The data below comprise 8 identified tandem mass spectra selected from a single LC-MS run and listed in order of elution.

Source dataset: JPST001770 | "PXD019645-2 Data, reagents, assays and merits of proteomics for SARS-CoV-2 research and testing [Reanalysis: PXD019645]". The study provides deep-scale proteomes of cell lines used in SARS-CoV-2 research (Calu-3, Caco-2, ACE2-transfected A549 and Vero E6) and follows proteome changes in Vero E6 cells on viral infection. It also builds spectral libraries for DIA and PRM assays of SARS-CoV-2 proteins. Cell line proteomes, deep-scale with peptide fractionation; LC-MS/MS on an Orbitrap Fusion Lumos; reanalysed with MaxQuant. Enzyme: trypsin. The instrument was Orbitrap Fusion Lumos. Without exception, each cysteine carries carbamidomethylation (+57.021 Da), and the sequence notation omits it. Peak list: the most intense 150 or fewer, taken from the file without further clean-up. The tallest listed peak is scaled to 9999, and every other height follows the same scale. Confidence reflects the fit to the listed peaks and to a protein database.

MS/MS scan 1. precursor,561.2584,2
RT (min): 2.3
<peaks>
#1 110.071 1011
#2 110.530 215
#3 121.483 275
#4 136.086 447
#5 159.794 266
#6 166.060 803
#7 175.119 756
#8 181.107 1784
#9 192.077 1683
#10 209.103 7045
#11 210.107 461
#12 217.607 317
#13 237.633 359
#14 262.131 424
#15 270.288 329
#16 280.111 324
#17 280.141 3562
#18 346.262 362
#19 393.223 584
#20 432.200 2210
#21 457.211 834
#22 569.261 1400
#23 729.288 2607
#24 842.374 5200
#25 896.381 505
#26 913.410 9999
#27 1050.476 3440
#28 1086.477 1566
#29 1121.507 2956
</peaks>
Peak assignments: y7 913.410 | b2 209.103 | y6 842.374 | b3 280.141 | y8 1050.476 | prec 1121.507 | y5 729.288 | y3 432.200 | a2 181.107 | y4 569.261 | imm(H) 110.071 | y7++ 457.211 | y1 175.119 | b4 393.223 | y7-NH3 896.381 | b2 isotope 210.107 | b3-H2O 262.131
Candidates:
#1 AHALCHPCR | 0.99
Calculated mass: 1120.5019 Da; Precursor mass error: +0.4 ppm; Cleavages seen: 7 of 8; Residues whose order the peaks leave open: P7-C8

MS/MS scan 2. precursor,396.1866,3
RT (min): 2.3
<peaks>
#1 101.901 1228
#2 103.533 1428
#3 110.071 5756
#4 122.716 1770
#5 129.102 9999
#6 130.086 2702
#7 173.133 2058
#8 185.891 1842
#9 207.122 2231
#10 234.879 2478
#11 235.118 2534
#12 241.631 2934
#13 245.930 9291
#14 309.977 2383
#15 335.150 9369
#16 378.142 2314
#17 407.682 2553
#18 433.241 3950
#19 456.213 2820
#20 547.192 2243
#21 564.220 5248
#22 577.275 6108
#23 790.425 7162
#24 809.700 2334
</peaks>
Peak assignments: y2 335.150 | PHIND internal 577.275 | imm(H) 110.071 | y4 564.220 | y7++ 456.213 | y6++ 407.682 | y4-NH3 547.192
Candidates:
#1 KM[Oxidation]PHINDCR | 0.99
Calculated mass: 1185.5383 Da; Precursor mass error: -0.3 ppm; Cleavages seen: 4 of 8; Residues whose order the peaks leave open: K1-M2, H4-I5, N6-D7, C8-R9

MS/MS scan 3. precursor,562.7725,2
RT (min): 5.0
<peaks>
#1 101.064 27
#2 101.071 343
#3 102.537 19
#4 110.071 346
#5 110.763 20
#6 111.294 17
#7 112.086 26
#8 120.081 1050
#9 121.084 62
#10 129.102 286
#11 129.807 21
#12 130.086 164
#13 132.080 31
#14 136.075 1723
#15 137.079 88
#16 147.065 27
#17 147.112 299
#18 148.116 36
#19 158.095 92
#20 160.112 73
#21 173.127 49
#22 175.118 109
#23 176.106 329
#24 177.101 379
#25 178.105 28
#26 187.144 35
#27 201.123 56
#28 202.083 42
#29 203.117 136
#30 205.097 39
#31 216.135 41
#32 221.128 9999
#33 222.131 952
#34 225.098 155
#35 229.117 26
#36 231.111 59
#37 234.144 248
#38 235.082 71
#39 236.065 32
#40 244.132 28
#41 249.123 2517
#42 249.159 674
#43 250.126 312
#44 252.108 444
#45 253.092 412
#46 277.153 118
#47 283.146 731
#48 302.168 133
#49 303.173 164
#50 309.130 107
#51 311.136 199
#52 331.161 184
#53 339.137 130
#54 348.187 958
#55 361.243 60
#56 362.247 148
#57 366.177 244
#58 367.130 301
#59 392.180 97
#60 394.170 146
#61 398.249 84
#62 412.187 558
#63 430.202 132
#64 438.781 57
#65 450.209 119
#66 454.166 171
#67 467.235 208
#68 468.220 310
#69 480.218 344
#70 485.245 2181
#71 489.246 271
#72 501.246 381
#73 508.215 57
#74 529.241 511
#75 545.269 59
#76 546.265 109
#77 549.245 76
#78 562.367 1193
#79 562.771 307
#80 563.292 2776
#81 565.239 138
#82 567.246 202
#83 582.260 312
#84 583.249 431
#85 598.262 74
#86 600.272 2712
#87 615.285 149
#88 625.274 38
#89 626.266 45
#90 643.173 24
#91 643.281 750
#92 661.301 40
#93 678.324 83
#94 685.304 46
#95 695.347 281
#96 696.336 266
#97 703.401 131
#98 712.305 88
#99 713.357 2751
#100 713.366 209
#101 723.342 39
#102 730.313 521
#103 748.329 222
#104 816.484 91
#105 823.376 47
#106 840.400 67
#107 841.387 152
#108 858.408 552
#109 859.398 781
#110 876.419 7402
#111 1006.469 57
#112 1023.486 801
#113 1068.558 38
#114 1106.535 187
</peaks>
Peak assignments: a2 221.128 | y7 876.419 | y6 713.357 | y5 600.272 | b2 249.123 | y4 485.245 | imm(Y) 136.075 | imm(F) 120.081 | y3 348.187 | a2 isotope 222.131 | y8 1023.486 | y7-NH3 859.398 | YI-CO internal 249.159 | b3 412.187 | y7-H2O 858.408 | YIDH internal 529.241 | HN internal 252.108 | y5-NH3 583.249 | DH internal 253.092 | imm(H) 110.071 | IDHN internal 480.218 | b2 isotope 250.126 | y5-H2O 582.260 | y4-NH3 468.220 | prec++ 562.771 | y1 147.112 | y1-H2O 129.102 | y6-H2O 695.347 | y6-NH3 696.336 | y2 234.144 | IDH internal 366.177 | y4-H2O 467.235 | FY internal 311.136 | y3-NH3 331.161 | DHNS internal 454.166 | y1-NH3 130.086 | DH-CO internal 225.098 | y7-NH3++ 430.202 | YI internal 277.153 | YID internal 392.180 | imm(Y) isotope 137.079 | imm(F) isotope 121.084 | b2-H2O 231.111 | y8-NH3 1006.469 | ID-CO internal 201.123 | NS internal 202.083 | y2-H2O 216.135 | y1 isotope 148.116 | ID internal 229.117
Candidates:
#1 TFYIDHNSK | 0.99
Calculated mass: 1123.5298 Da; Precursor mass error: +0.6 ppm; Cleavages seen: 8 of 8; Residues whose order the peaks leave open: none

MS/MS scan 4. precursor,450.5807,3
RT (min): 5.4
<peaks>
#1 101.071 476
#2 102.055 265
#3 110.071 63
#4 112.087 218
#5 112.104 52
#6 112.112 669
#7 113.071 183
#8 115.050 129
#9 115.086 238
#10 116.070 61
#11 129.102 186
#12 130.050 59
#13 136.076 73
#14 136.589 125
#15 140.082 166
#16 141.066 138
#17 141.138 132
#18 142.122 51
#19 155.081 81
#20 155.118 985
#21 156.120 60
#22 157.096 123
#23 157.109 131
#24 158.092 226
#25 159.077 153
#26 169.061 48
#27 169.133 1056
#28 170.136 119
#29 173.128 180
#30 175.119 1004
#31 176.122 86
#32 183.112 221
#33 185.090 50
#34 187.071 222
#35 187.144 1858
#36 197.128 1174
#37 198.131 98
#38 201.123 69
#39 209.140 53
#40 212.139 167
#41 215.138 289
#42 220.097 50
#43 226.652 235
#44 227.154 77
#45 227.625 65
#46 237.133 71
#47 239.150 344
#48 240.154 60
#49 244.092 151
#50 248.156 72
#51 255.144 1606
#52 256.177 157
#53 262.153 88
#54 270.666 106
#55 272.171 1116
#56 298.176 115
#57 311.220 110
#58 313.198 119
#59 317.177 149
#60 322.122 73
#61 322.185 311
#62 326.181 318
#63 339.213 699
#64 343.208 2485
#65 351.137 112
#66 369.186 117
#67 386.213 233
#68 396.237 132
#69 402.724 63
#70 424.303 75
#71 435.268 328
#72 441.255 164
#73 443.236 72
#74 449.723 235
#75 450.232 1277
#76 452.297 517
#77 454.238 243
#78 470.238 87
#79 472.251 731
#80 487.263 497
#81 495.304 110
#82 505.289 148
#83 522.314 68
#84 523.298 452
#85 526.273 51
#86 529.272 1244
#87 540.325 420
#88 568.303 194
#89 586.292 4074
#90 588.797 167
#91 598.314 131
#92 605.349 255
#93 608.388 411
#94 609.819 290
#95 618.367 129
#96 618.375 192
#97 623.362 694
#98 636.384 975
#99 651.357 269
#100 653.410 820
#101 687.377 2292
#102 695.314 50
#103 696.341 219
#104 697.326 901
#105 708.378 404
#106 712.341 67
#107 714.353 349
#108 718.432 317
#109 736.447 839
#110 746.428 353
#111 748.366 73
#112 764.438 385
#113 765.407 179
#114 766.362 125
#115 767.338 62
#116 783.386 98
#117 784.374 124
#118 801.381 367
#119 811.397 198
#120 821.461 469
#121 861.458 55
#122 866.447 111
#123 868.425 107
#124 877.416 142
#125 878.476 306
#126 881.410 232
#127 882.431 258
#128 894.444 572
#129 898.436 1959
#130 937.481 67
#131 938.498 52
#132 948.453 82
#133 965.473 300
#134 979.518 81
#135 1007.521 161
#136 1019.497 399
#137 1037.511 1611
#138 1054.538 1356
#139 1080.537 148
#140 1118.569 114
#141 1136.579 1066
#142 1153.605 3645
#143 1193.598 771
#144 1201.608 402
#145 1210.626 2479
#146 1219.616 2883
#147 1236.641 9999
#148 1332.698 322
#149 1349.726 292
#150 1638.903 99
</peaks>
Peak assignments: b3 343.208 | y2-NH3 255.144 | y2 272.171 | y1 175.119 | y8 894.444 | imm(Q) 101.071 | y5 523.298 | b2-NH3 239.150 | y6++ 326.181 | prec 1349.726 | y6 651.357 | imm(E) 102.055 | y1-NH3 158.092 | imm(R-NH3) 112.087 | b5-NH3 568.303 | y9 1007.521 | b2 256.177 | y8-NH3 877.416 | y1-H2O 157.109 | y2++ 136.589 | b8-H2O 866.447 | y5++ 262.153 | y1 isotope 176.122 | y7-NH3 748.366 | b2-NH3 isotope 240.154
Candidates:
#1 VRSLENQGPPPR | 0.90
Calculated mass: 1348.7211 Da; Precursor mass error: -0.6 ppm; Cleavages seen: 7 of 11; Residues whose order the peaks leave open: V1-R2, E5-N6, G8-P10

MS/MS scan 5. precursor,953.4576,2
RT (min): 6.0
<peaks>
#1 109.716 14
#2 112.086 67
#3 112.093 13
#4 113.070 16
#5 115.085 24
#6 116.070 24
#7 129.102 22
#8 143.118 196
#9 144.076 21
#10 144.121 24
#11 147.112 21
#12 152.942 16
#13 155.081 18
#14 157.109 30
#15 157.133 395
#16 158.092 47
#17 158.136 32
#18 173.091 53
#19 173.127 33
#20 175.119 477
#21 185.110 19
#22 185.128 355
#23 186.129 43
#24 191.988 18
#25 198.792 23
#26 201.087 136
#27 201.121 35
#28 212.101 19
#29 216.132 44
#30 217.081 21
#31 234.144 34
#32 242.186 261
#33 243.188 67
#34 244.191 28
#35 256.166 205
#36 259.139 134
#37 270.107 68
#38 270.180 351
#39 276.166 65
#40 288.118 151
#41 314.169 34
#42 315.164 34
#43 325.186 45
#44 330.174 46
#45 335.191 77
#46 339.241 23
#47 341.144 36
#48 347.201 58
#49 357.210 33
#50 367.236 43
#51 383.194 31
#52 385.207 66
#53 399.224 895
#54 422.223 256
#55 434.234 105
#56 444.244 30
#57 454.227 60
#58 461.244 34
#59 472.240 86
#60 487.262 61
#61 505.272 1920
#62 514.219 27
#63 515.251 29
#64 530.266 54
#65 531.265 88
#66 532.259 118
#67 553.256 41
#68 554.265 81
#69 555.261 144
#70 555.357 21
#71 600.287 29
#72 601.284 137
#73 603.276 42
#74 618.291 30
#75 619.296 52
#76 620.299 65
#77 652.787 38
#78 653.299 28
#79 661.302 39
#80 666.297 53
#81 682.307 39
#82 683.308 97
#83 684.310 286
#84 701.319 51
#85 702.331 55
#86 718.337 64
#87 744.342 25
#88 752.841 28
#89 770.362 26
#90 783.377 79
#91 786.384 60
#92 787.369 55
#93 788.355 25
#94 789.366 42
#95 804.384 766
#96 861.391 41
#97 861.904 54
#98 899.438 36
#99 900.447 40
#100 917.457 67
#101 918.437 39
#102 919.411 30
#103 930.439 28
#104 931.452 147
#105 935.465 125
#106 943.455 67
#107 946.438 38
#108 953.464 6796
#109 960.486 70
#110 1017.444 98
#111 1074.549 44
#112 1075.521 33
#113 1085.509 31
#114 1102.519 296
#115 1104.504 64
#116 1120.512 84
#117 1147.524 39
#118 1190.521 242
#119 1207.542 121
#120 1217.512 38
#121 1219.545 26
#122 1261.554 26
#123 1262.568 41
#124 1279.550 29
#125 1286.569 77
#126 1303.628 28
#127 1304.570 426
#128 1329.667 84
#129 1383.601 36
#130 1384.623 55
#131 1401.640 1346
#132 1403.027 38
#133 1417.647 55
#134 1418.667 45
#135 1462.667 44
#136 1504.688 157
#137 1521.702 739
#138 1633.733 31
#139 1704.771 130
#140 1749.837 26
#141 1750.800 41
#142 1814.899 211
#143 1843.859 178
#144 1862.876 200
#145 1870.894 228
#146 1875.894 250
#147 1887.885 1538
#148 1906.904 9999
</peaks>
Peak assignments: y5 505.272 | b13 1401.640 | y8 804.384 | y14 1521.702 | y1 175.119 | y12-NH3 1304.570 | a2 157.133 | b2 185.128 | b10 1102.519 | y11-NH3 1190.521 | b3 256.166 | y14-NH3 1504.688 | AES internal 288.118 | y2-NH3 259.139 | y16-NH3 1704.771 | y11 1207.542 | y4 434.234 | b5 472.240 | y10 1120.512 | y9 960.486 | AES-H2O internal 270.107 | y9-NH3 943.455 | imm(R-NH3) 112.086 | b4 385.207 | y2 276.166 | y6 620.299 | y5-H2O 487.262 | b5-H2O 454.227 | y3 347.201 | b13-NH3 1384.623 | y13-NH3 1417.647 | b13++ 701.319 | y1-NH3 158.092 | y3-NH3 330.174 | b2 isotope 186.129 | y6-NH3 603.276 | y16++ 861.391 | y12++ 661.302 | y12-NH3++ 652.787 | SLN internal 315.164 | IAE internal 314.169 | a4 357.210 | a2 isotope 158.136 | b10-NH3 1085.509 | y15-NH3 1633.733 | a5 444.244 | y1-H2O 157.109 | y14-NH3++ 752.841
Candidates:
#1 AIAESLNSCRPSDASATR | 0.90
Calculated mass: 1904.9010 Da; Precursor mass error: -0.2 ppm; Cleavages seen: 15 of 17; Residues whose order the peaks leave open: A1-I2, P11-S12

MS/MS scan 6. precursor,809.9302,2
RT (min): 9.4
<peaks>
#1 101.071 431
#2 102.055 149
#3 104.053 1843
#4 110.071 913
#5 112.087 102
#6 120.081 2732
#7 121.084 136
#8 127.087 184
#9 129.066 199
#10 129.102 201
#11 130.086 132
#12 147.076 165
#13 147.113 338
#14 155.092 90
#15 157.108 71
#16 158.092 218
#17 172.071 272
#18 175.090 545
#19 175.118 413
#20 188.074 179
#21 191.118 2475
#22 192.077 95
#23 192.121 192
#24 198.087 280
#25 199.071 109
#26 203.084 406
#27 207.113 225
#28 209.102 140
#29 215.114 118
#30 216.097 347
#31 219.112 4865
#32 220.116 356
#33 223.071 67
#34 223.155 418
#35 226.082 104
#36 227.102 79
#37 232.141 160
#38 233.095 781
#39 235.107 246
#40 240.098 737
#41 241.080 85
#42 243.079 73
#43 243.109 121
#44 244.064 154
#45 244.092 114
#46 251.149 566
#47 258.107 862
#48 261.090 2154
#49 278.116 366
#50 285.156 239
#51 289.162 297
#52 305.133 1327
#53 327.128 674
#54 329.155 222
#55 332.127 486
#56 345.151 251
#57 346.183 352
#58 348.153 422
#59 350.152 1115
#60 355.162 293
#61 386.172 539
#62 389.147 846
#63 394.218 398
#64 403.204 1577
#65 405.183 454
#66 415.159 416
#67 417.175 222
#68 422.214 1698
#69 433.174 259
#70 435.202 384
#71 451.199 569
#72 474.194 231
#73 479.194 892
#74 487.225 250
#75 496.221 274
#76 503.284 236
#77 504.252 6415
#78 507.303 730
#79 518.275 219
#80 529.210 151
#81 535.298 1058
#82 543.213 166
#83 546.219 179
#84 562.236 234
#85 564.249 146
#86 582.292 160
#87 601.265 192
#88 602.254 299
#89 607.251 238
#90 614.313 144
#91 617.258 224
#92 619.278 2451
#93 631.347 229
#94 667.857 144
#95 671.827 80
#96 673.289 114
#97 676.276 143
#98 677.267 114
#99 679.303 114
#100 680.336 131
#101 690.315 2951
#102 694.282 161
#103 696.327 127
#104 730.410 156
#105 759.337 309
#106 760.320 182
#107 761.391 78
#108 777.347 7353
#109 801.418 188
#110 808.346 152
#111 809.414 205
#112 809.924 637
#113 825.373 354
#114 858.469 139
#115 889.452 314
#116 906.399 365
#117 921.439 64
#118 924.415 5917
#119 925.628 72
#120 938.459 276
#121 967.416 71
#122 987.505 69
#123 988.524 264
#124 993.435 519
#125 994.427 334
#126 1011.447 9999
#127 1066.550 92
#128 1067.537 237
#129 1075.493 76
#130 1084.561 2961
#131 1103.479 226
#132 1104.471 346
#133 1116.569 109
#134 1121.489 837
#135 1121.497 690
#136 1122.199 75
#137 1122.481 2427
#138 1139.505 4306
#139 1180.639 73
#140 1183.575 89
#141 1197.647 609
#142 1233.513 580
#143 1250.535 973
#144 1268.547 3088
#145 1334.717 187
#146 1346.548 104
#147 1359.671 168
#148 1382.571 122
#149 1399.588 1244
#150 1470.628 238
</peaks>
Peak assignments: y9 1084.561 | b4 422.214 | b5 535.298 | imm(H) 110.071 | a5 507.303 | y10 1197.647 | b4-NH3 405.183 | imm(Q) 101.071 | a4 394.218 | y1 147.113 | b8 889.452 | b2 172.071 | b9 988.524 | b3 285.156 | y9-NH3 1067.537 | y4 503.284 | y5 631.347 | b5-NH3 518.275 | y1-H2O 129.102 | prec-NH3++ 801.418 | y11 1334.717 | b12 1359.671 | y6 730.410 | imm(E) 102.055 | y5-NH3 614.313 | y11++ 667.857 | y7 858.469 | y1-NH3 130.086 | b12++ 680.336 | b10 1116.569 | y9-H2O 1066.550 | b12-NH3++ 671.827 | b7 761.391 | y8 987.505
Candidates:
#1 NGLHLPEQVQNEIK | 0.90
Calculated mass: 1617.8475 Da; Precursor mass error: -1.0 ppm; Cleavages seen: 11 of 13; Residues whose order the peaks leave open: N1-G2, N11-E12
Probable co-eluting peptide: FAMEQSFSADTGGGGR/2 at m/z 809.35, with y1 175.118 | b2 219.112 | y2 232.141 | y3 289.162 | y4 346.183 | b3 350.152 | y5 403.204 | b4 479.194 | y6 504.252 | b5 607.251 | y7 619.278 | y8 690.315 | b6 694.282 | y9 777.347 | y10 924.415 | y11 1011.447 | y12 1139.505 | y13 1268.547 | y14 1399.588 | y15 1470.628

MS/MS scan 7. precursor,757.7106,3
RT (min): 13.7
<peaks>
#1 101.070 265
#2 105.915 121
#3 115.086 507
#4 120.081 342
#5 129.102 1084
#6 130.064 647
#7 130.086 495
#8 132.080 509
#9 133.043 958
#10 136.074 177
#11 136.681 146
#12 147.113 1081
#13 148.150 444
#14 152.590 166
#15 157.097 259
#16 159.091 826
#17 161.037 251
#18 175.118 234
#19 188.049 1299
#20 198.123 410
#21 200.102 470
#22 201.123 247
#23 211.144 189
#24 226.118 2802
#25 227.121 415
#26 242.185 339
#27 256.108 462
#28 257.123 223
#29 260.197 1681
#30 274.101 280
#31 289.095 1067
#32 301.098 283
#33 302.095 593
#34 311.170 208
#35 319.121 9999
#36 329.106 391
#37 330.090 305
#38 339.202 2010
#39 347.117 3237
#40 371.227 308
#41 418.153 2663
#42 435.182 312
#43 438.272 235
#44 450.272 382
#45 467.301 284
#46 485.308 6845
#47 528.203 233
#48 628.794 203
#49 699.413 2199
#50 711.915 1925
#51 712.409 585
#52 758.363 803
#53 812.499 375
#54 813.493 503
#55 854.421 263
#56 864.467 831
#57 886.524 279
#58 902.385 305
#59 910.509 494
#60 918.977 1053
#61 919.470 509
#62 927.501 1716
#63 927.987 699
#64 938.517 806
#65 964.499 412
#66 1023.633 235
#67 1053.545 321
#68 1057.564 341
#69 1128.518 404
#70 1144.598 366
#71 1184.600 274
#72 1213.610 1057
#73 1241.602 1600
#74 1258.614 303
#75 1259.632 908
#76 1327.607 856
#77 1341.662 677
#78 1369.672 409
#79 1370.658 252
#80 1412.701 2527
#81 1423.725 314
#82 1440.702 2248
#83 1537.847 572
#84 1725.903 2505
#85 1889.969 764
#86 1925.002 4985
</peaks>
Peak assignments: a2 319.121 | y4 485.308 | y17 1925.002 | b2 347.117 | PQ internal 226.118 | b3 418.153 | y15 1725.903 | PLQ internal 339.202 | y12++ 711.915 | y2 260.197 | y1-H2O 129.102 | y1 147.113 | y16-NH3++ 918.977 | a1 133.043 | imm(W) 159.091 | y13 1537.847 | y1-NH3 130.086 | AQ internal 200.102 | PQ internal isotope 227.121 | PQ-CO internal 198.123 | b2-H2O 329.106 | y2-H2O 242.185 | y3-NH3 371.227 | y4-H2O 467.301 | imm(Q) 101.070 | SI internal 201.123 | b4-H2O 528.203 | AQG internal 257.123 | PL internal 211.144
Candidates:
#1 CWAQGMDGWRPLQSIPQLK | 0.99
Calculated mass: 2270.1089 Da; Precursor mass error: +0.5 ppm; Cleavages seen: 8 of 18; Residues whose order the peaks leave open: C1-W2, G5-M6, G8-I15, P16-Q17

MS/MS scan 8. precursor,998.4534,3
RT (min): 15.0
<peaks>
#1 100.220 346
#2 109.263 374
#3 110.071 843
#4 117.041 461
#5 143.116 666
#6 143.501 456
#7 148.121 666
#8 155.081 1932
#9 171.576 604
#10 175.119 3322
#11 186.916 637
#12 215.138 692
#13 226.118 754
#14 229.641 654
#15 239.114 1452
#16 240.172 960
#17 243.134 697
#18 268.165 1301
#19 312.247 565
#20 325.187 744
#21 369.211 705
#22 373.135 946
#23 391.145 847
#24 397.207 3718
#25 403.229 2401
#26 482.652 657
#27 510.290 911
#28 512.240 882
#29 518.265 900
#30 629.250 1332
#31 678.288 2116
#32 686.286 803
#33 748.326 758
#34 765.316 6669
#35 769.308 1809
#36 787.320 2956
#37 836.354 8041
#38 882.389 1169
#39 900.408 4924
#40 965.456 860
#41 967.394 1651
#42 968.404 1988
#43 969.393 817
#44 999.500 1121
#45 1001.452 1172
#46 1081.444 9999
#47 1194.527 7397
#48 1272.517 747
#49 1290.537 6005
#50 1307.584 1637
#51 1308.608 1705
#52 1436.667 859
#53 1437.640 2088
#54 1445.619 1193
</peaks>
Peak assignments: y9 1081.444 | y7 836.354 | y10 1194.527 | y6 765.316 | b13 1290.537 | b9 900.408 | PGLE internal 397.207 | y1 175.119 | b8 787.320 | y3 403.229 | y5 678.288 | y8 isotope 968.404 | PG internal 155.081 | b8-H2O 769.308 | y8 967.394 | y11 1307.584 | b2 239.114 | b6 629.250 | PGL internal 268.165 | b10 1001.452 | b9-H2O 882.389 | PGLEI internal 510.290 | y4 518.265 | y12 1436.667 | SSTD internal 391.145 | imm(H) 110.071 | b7 686.286 | b13-H2O 1272.517 | LE internal 243.134 | TI internal 215.138
Candidates:
#1 HTSSTDGTITSSDPGLEILNMASCDLDR | 0.99
Calculated mass: 2992.3390 Da; Precursor mass error: -0.2 ppm; Cleavages seen: 18 of 27; Residues whose order the peaks leave open: H1-T2, S3-D6, S11-D13, P14-L16, L26-D27